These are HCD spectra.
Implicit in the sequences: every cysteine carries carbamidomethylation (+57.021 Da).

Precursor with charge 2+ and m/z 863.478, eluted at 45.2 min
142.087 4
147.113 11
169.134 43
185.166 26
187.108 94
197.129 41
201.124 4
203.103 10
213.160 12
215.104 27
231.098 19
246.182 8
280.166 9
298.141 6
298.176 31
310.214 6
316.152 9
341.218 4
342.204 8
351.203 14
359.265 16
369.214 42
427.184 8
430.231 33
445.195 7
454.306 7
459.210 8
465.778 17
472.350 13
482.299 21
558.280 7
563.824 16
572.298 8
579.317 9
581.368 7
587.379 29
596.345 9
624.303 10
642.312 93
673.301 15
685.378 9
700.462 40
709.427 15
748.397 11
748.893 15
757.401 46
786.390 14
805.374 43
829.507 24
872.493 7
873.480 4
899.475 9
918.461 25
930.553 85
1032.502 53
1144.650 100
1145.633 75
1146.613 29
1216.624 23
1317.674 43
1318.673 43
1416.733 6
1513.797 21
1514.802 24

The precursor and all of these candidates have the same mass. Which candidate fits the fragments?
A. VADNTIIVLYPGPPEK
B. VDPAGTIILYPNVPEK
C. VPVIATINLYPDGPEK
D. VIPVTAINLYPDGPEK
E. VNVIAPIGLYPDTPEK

The answer is D. Matched b and y ions: 1 for A, 2 for B, 9 for C, 14 for D and 1 for E.

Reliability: 99%
Ion assignments: 147.113: y1, 430.231: y4, 642.312: y6, 805.374: y7, 918.461: y8, 1032.502: y9, 1216.624: y11, 1317.674: y12, 1416.733: y13, 1513.797: y14, 757.401: y14++, 213.160: b2, 310.214: b3, 581.368: b6, 624.303: y6-H2O, 748.397: y14-H2O++, 748.893: y14-NH3++, 185.166: a2, 280.166: internal-PVT-H2O, 298.176: internal-PVT, 341.218: internal-INL, 369.214: internal-PVTA, 482.299: internal-PVTAI, 596.345: internal-PVTAIN, 1318.673: y12 isotope, 1514.802: y14 isotope